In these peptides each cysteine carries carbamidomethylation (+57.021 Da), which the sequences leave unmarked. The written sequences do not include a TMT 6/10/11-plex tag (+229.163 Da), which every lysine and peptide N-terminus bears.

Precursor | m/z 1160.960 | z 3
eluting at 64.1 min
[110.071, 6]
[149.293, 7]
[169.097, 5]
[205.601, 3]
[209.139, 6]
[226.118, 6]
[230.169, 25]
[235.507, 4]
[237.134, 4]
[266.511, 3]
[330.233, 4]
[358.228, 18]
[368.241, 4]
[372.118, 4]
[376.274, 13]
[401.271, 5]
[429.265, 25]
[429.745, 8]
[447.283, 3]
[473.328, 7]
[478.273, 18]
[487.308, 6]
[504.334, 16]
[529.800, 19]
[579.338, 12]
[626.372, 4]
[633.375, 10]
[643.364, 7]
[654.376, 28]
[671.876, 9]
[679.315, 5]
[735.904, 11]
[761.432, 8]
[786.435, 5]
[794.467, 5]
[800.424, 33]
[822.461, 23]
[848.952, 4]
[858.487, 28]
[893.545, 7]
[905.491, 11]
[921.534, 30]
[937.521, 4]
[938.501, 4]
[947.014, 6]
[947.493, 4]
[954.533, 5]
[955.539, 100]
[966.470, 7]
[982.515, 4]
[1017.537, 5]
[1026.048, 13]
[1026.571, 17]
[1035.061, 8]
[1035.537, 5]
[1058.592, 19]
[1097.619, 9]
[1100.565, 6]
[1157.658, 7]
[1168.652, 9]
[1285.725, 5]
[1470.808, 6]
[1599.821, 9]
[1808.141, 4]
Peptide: QAPQPAVHVQGQEPLTASMLAAAPPQEQK
P(correct): 0.99
Molecular formula: C147[13C]8H252N40[15N]2O46S
Calculated mass: 3479.8601 Da
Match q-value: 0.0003
Neutral mass: 3479.858 Da
Ion assignments:
110.071,H immonium
169.097,AP internal
209.139,VH-CO internal
226.118,PQ internal
230.169,whole tag
237.134,VH internal
330.233,a1
358.228,b1
376.274,y1
401.271,a2
429.265,b2
429.745,y5²⁺
478.273,y6²⁺
487.308,y2-NH3
504.334,y2
529.800,b8²⁺
579.338,b9²⁺
633.375,y3
643.364,b10²⁺
654.376,b4
671.876,b11²⁺
735.904,b12²⁺
761.432,y4
794.467,a6
800.424,b13²⁺
822.461,b6
848.952,b14²⁺
858.487,y5
893.545,a7
905.491,b15²⁺
921.534,b7
937.521,y6-H2O
938.501,y6-NH3
947.014,b16-H2O²⁺
947.493,b16-NH3²⁺
955.539,y6
1026.048,b18-H2O²⁺
1026.571,y7
1035.061,b18²⁺
1058.592,b8
1097.619,y8
1100.565,b19²⁺
1157.658,b9
1168.652,y9
1285.725,b10
1470.808,b12
1599.821,b13

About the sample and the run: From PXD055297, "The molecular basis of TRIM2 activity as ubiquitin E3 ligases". Species listed for the study: Homo sapiens and Mus musculus. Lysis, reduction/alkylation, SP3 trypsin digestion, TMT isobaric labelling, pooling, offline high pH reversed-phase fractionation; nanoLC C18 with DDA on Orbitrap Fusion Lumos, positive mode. The sample: method: TMT isobaric labelling, high pH reversed-phase fractionation, nanoLC-MS/MS DDA; fraction: fraction 11. Protein digestion was performed with trypsin. The fragmentation method was HCD.